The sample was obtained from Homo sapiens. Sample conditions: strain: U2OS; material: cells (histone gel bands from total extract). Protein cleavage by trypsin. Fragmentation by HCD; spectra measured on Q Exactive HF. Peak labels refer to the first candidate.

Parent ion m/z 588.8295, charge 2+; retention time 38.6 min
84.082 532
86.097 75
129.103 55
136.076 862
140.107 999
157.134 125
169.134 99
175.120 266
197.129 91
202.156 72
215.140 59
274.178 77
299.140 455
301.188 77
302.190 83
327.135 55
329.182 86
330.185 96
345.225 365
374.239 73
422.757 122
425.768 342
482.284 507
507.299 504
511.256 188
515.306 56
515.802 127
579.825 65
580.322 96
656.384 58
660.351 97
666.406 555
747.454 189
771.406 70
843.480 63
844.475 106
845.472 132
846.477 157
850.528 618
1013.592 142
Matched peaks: [(86.097, "immonium L/I"), (136.076, "immonium Y"), (175.120, "y1"), (299.140, "a2"), (327.135, "b2"), (345.225, "y3"), (425.768, "y6++"), (482.284, "y4"), (507.299, "y7++"), (511.256, "b3"), (579.825, "prec-H2O++"), (580.322, "prec-NH3++"), (666.406, "y5"), (850.528, "y6"), (1013.592, "y7")]
Likeliest peptide: YYK[+56.0262]K[+56.0262]HGIR, 0.90
Modified residues: propionylation on K3 and propionylation on K4
Matched intensity: 58%
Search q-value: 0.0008
Organism: Homo sapiens
Stretches of unproven order: G6-I7